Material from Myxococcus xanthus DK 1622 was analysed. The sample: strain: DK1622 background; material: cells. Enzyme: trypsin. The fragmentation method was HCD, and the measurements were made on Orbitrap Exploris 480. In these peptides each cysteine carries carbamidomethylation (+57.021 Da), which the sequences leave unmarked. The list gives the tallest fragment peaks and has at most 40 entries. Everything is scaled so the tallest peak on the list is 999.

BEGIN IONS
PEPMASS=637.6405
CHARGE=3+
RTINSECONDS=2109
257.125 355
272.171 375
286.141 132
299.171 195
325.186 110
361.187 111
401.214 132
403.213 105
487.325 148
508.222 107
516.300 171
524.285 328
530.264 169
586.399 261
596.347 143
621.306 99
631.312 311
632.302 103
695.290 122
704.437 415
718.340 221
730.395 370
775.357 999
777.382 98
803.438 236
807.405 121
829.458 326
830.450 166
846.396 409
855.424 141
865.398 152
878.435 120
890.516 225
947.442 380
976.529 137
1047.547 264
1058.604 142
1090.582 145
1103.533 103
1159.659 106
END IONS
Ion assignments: 272.171 y2, 401.214 y3, 530.264 y4, 631.312 y5, 718.340 y6, 775.357 y7, 846.396 y8, 947.442 y9, 1103.533 y11, 695.290 b6, 865.398 b8
Peptide: LDMGMFLGVTAGSTEEPR
Probability: 99%
Modified residues: none; Molecular formula: C81H131N21O28S2; Error: +4.3 ppm; Explained intensity: 39%; Bonds covered: 11 of 17; Protein: Probable cytosol aminopeptidase (pepA, Q1D2K4); Residues: 232-249; Species: Myxococcus xanthus; Measured neutral mass: 1909.900 Da; Order taken from the database: L1-F6, P17-R18
Another precursor seems to contribute: ALNFVVDLPMR, 2+, precursor 637.85. Ions: 299.171 b3, 403.213 y3, 516.300 y4, 730.395 y6, 829.458 y7, 976.529 y8